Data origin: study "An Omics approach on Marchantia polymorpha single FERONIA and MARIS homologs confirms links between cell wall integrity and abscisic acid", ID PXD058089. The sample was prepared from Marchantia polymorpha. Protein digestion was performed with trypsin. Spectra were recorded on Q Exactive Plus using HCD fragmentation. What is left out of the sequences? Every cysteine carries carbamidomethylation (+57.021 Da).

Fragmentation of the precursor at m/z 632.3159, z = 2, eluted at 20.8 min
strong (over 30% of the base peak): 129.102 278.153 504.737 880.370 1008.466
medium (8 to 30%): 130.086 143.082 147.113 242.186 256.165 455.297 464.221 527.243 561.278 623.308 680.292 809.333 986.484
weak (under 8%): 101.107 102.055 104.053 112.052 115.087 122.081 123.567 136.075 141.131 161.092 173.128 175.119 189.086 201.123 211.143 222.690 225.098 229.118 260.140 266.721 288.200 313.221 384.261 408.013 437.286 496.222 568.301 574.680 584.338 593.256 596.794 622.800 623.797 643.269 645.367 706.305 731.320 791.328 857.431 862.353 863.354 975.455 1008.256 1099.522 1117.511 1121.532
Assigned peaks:
m/z 101.11: imm(K)
m/z 102.06: imm(E)
m/z 104.05: imm(M)
m/z 115.09: a2
m/z 129.10: y1-H2O
m/z 130.09: y1-NH3
m/z 143.08: b2
m/z 147.11: y1
m/z 242.19: int(IK)
m/z 256.17: b3
m/z 260.14: y2-H2O
m/z 278.15: y2
m/z 313.22: int(AIK)
m/z 384.26: b4
m/z 437.29: b5-H2O
m/z 455.30: b5
m/z 464.22: y4
m/z 496.22: y9-NH3++
m/z 504.74: y9++
m/z 561.28: y10++
m/z 584.34: b6
m/z 593.26: y5
m/z 596.79: y11++
m/z 623.31: p-H2O++
m/z 623.80: p-NH3++
m/z 680.29: y6
m/z 791.33: y7-H2O
m/z 809.33: y7
m/z 857.43: b9
m/z 862.35: y8-H2O
m/z 863.35: y8-NH3
m/z 880.37: y8
m/z 986.48: b10
m/z 1008.47: y9
m/z 1117.51: b11
Peptide candidates:
* AAIKAESEGEMK [0.99]
Modified residues: none; Calculated mass: 1262.6177 Da; Share of listed intensity explained: 85%; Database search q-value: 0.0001; Protein: Glyceraldehyde-3-phosphate dehydrogenase (AXG93_2557s1040, A0A176WTL8); Residues: 273-284; Organism: Marchantia polymorpha; Measured neutral mass: 1262.617 Da; Order taken from the database: none